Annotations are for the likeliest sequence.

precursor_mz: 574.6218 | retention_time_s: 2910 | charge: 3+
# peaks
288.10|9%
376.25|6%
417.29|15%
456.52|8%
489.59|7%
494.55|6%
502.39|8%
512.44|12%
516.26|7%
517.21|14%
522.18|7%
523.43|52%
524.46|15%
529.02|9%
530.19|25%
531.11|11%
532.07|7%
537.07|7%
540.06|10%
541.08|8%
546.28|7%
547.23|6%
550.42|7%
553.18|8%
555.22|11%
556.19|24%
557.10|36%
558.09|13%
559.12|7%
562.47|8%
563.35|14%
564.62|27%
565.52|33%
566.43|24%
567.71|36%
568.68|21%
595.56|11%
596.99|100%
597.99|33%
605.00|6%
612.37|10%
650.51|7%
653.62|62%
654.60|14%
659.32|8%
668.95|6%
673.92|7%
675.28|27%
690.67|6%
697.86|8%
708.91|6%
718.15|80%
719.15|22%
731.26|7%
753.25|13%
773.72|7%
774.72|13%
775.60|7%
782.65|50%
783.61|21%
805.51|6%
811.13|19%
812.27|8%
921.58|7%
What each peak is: y10++ 523.43; y11++ +F 596.99; y12++ +I 653.62; y13++ +E 718.15; y14++ +E 782.65; y15++ +G 811.13; b3 +TGE 288.10; b4 +E 417.29; b5 +I 530.19; b14++ 753.25; b6-H2O 659.32; a5 502.39; b5 isotope 531.11
Sequences that fit:
1. TGEEIFGTIGMRPN(deam)AK - 90%
PTMs: deamidation on N14
Theoretical neutral mass: 1720.8454 Da
Matched intensity: 41%
Bonds covered: 7 of 15
Species: Homo sapiens
Stretches of unproven order: G7-N14, A15-K16

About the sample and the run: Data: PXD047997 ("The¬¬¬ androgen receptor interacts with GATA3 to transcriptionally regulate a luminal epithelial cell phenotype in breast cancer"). In terms of species, the sample is from Homo sapiens. Sample details: material: breast cancer cell line chromatin; extract: chromatin immunoprecipitation (RIME). Proteolysis was carried out with trypsin. Peptides were fragmented with CID and the spectra were recorded on LTQ Orbitrap Velos. Expect fragment mass errors of up to 0.5 m/z.